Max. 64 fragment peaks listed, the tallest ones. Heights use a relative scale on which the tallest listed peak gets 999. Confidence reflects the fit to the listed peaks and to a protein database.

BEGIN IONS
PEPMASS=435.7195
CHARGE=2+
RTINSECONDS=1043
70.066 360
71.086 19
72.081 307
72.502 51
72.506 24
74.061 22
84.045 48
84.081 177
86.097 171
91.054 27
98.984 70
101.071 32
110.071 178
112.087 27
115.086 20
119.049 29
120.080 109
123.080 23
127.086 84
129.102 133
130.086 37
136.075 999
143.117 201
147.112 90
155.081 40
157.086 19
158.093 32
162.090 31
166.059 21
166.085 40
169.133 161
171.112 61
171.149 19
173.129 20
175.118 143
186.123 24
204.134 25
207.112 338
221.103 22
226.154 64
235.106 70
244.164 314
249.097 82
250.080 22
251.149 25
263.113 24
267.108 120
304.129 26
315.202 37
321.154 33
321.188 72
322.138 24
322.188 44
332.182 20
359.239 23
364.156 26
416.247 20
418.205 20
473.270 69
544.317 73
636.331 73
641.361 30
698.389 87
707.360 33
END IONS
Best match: YAYGTAPK
How sure: 0.99
Other candidates: -
Modified residues: none | Monoisotopic mass: 869.4283 Da | Bond coverage: 7 of 7 | Protein match: Bifunctional uridylyltransferase/uridylyl-removing enzyme (glnD, A0A0K2GAR8) | Measured neutral mass: 869.424 Da
Peak assignments: y1 147.112; y2 244.164; y3 315.202; y4 416.247; y5 473.270; y6 636.331; y7 707.360; b2 235.106; y1-H2O 129.102; y1-NH3 130.086; y2-H2O 226.154; a2 207.112; internal YGT-H2O 304.129; internal YGT 322.138; immonium P 70.066; immonium T 74.061; immonium K-NH3 84.081; immonium Y 136.075

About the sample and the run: The biological material was derived from Nitrospira moscoviensis. Sample details: run type: fraction series; strain: M-1; genome: NZ_CP011801.1; material: cells; medium: NOB mineral salts medium with nitrite; setting: membrane bioreactor, steady state; extract: soluble protein fraction, high pH reversed-phase fractionated; fraction: high pH fraction 3. The proteins had been digested by trypsin. The instrument was Q Exactive.